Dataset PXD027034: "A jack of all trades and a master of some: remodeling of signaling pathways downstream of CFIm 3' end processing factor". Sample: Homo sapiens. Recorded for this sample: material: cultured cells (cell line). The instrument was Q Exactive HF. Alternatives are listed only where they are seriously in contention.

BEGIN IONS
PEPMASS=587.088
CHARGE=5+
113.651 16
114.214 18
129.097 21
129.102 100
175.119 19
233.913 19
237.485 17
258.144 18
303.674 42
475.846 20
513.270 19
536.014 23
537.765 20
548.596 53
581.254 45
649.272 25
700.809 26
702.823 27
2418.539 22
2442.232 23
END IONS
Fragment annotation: none
Best match: no reliable match